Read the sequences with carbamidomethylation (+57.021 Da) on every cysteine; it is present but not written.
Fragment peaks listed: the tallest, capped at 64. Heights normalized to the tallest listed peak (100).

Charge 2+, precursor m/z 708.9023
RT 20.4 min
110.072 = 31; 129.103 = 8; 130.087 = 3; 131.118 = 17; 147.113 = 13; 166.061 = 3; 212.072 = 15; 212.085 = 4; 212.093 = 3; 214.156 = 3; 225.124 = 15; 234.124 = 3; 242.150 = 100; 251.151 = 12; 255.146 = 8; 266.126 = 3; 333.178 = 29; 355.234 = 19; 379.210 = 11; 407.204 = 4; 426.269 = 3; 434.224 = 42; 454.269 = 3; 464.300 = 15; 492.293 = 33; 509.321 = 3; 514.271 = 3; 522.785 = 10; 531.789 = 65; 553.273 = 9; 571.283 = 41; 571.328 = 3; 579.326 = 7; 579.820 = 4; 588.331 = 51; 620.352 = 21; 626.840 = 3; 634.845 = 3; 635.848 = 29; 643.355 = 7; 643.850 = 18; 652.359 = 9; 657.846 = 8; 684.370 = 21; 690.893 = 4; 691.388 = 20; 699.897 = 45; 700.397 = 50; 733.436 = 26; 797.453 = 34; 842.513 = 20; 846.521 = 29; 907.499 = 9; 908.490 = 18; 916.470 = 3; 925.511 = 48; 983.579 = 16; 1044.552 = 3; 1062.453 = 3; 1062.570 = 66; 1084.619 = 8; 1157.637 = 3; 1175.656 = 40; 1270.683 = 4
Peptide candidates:
1. LQIHQLIHTGEK	0.99
Modifications: none | Molecular formula: C63H105N19O18 | Monoisotopic mass: 1415.7885 Da | Mass error: +1.1 ppm | Stretches of unproven order: none
Interpreted peaks: b2 at 242.150, y9 at 1062.570, y9(2+) at 531.789, y10(2+) at 588.331, precursor-H2O(2+)+i at 700.397, y8 at 925.511, precursor-H2O(2+) at 699.897, y4 at 434.224, y5 at 571.283, y10 at 1175.656, y7 at 797.453, b4 at 492.293, H immonium at 110.072, b7 at 846.521, b11(2+) at 635.848, y3 at 333.178, b6 at 733.436, y6 at 684.370, b5 at 620.352, b3 at 355.234, y8-NH3 at 908.490, y11-NH3(2+) at 643.850, b8 at 983.579, b2-NH3 at 225.124, a4 at 464.300, y1 at 147.113, internal IH at 251.151, internal QIH at 379.210, y9-H2O(2+) at 522.785, y8-H2O at 907.499, y5-H2O at 553.273, y11(2+) at 652.359, b9 at 1084.619, y1-H2O at 129.103, y11-H2O(2+) at 643.355, y10-H2O(2+) at 579.326, y10-NH3(2+) at 579.820, b11 at 1270.683, y9-H2O at 1044.552, b11-H2O(2+) at 626.840, internal HQ at 266.126, y1-NH3 at 130.087, a2 at 214.156, b10(2+) at 571.328, y10-H2O at 1157.637

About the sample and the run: Source organism: Homo sapiens. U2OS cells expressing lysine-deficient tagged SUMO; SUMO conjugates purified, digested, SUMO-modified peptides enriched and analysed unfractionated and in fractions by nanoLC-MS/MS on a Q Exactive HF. Sample conditions: strain: U2OS; material: cells; method: Q Exactive HF; fraction: F5. Proteins were proteolysed with trypsin. The technique used to fragment the peptides was HCD.